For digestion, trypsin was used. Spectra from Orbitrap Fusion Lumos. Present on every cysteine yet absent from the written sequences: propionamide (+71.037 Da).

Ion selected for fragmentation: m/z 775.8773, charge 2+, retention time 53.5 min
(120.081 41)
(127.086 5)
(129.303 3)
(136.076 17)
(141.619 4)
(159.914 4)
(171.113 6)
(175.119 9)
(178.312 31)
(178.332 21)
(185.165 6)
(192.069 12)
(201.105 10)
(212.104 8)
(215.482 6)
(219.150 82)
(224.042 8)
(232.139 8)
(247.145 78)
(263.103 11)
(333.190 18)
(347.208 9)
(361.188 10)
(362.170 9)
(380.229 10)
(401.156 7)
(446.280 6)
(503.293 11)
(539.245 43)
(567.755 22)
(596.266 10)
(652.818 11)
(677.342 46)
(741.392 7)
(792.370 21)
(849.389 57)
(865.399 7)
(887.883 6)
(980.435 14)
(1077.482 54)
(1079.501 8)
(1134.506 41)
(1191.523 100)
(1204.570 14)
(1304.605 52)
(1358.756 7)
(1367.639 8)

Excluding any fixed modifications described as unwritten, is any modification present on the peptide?
No, nothing to report.

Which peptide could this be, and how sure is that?
1. FVIGGPMGDCGLTGR | 0.99

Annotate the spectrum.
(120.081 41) immonium F
(127.086 5) unassigned
(129.303 3) unassigned
(136.076 17) unassigned
(141.619 4) unassigned
(159.914 4) unassigned
(171.113 6) internal-IG
(175.119 9) y1
(178.312 31) unassigned
(178.332 21) unassigned
(185.165 6) unassigned
(192.069 12) unassigned
(201.105 10) unassigned
(212.104 8) internal-GGP
(215.482 6) unassigned
(219.150 82) a2
(224.042 8) unassigned
(232.139 8) y2
(247.145 78) b2
(263.103 11) unassigned
(333.190 18) y3
(347.208 9) unassigned
(361.188 10) unassigned
(362.170 9) unassigned
(380.229 10) unassigned
(401.156 7) unassigned
(446.280 6) y4
(503.293 11) y5
(539.245 43) y10++
(567.755 22) y11++
(596.266 10) y12++
(652.818 11) y13++
(677.342 46) y6
(741.392 7) unassigned
(792.370 21) y7
(849.389 57) y8
(865.399 7) unassigned
(887.883 6) unassigned
(980.435 14) y9
(1077.482 54) y10
(1079.501 8) unassigned
(1134.506 41) y11
(1191.523 100) y12
(1204.570 14) unassigned
(1304.605 52) y13
(1358.756 7) unassigned
(1367.639 8) unassigned